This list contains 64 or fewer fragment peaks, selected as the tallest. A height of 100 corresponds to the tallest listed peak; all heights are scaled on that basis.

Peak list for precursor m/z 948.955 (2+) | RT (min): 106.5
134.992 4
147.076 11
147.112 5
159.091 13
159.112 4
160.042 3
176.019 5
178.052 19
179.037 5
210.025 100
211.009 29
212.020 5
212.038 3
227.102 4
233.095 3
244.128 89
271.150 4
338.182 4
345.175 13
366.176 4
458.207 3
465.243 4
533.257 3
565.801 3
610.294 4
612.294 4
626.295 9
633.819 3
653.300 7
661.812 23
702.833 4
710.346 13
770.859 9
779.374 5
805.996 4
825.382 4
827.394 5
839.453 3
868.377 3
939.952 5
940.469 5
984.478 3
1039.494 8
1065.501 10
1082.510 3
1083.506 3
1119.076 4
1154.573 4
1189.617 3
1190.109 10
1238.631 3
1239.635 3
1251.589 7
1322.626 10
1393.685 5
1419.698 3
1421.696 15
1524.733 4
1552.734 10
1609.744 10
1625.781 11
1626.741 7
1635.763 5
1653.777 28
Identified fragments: 147.076 is y1 +Q, 244.128 is y2 +P, 345.175 is y3 +T, 1626.741 is y16, 271.150 is b2 +NR, 779.374 is b8, 1065.501 is b11 +NTA, 533.257 is b11²⁺, 1251.589 is b12 +W, 626.295 is b12²⁺, 1322.626 is b13 +A, 661.812 is b13²⁺, 1421.696 is b14 +V, 1552.734 is b15 +M, 1653.777 is b16 +T, 827.394 is b16²⁺, 227.102 is y2-NH3, 458.207 is y4-H2O, 1609.744 is y16-NH3, 653.300 is b13-NH3²⁺, 702.833 is b14-NH3²⁺, 1635.763 is b16-H2O, 1393.685 is a14, 1524.733 is a15, 1625.781 is a16, 939.952 is prec-H2O²⁺, 233.095 is int. MT, 159.091 is imm(W)
Assignment: NRPPGAADNTAWAVMTPQ
Certainty: almost certain
Mods: none
Chemical formula: C81H125N25O26S
Monoisotopic mass: 1895.8948 Da
Intensity explained: 52%
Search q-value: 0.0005
Specificity: one end was not made by the enzyme
Residues whose order the peaks leave open: N1-R2, P3-D8, N9-A11

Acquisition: The study's record names Homo sapiens and Mus musculus. Proteolytic enzyme: trypsin. Instrument: Q Exactive.